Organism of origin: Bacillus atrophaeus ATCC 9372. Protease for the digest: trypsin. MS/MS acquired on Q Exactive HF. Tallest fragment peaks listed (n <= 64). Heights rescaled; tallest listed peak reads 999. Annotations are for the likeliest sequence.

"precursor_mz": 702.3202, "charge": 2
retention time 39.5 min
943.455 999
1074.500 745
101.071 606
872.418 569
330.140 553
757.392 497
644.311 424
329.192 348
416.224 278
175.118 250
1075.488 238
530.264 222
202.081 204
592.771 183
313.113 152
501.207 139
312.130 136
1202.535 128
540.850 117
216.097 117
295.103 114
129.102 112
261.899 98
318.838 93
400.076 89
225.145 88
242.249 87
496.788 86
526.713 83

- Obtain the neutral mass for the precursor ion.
  Multiplying (m/z − 1.00728) by 2 gives a neutral mass of 1402.626 Da.

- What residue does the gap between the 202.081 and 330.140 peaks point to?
  Subtraction gives 128.059, which matches the residue mass of glutamine (Q) (128.059).

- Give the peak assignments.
  101.071 = imm Q; 175.118 = y1; 202.081 = b2; 216.097 = int(SQ); 312.130 = b3-H2O; 313.113 = b3-NH3; 329.192 = y3; 330.140 = b3; 416.224 = y4; 530.264 = y5; 592.771 = y11-H2O++; 644.311 = y6; 757.392 = y7; 872.418 = y8; 943.455 = y9; 1074.500 = y10

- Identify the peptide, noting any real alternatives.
    NSQMADLNNSPGR: 99%

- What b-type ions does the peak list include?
  b2 and b3.

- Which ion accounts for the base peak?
  m/z 943.455: y9, the last 9 residues (ADLNNSPGR), charge 1+.

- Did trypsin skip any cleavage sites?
  No.

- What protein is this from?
  Probable cytosol aminopeptidase (pepA, A0ABN3ZFQ5), residues 423 to 435.